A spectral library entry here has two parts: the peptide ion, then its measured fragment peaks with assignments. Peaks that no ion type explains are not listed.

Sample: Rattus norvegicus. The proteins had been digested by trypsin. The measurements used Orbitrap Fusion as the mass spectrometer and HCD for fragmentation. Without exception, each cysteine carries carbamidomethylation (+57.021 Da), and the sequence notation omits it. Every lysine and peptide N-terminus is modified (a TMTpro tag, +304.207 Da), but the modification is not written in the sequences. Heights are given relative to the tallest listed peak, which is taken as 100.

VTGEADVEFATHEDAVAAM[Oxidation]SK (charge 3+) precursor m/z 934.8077
877.458:100 "b6"
903.930:98 "b14^2 iso1"
404.283:85 "b1"
451.320:81 "y1"
1105.569:66 "b8"
305.214:66 "whole tag"
763.463:63 "y5-64"
692.426:58 "y4-64"
903.428:56 "b14^2"
538.352:52 "y2"
939.448:52 "b15^2 iso1"
621.389:51 "y3-64"
691.395:47 "b4"
827.462:35 "y5"
376.288:33 "a1"
762.432:31 "b5"
938.947:29 "b15^2"
976.527:28 "b7"
120.081:28 "Imm-F"
505.331:27 "b2"
1323.671:27 "b10"
846.417:24 "b13^2 iso1"
1048.594:23 "y8-64"
1252.636:23 "b9"
483.184:19 "internal THED"
382.136:18 "internal HED"
845.916:18 "b13^2"
453.173:18 "internal HEDA"
756.425:18 "y4"
685.387:18 "y3"
988.483:17 "b16^2"
1112.595:16 "y8"
Posterior probability: 99%